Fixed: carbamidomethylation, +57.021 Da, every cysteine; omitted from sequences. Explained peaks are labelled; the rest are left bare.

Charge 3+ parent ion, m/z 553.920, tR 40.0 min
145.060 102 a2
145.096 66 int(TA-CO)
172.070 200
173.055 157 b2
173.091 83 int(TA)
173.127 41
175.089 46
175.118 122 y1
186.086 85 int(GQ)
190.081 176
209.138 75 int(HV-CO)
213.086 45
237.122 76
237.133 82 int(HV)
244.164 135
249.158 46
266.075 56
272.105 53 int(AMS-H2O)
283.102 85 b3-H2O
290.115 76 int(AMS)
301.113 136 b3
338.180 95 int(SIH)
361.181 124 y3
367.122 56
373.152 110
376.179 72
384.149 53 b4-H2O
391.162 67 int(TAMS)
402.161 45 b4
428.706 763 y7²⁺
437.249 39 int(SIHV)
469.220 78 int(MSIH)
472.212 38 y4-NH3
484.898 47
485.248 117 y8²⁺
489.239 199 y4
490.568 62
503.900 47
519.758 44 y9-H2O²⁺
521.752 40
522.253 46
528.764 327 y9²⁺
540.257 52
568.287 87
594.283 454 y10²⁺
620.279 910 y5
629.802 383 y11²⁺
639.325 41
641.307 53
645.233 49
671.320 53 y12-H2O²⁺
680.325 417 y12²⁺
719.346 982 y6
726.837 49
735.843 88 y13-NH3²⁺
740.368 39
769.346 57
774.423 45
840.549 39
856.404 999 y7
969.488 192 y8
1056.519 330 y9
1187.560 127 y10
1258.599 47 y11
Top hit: DGQTAMSIHVMQGER
Assignment confidence: 0.99
Modified residues: none
Elemental formula: C66H110N22O24S2
Matched intensity: 82%
Backbone bonds with an ion: 12 of 14
Neutral mass: 1658.738 Da
Residues the ladder does not order: D1-G2, G13-E14

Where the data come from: Protein digestion was performed with trypsin. Instrument and fragmentation method: Orbitrap Fusion Lumos, HCD.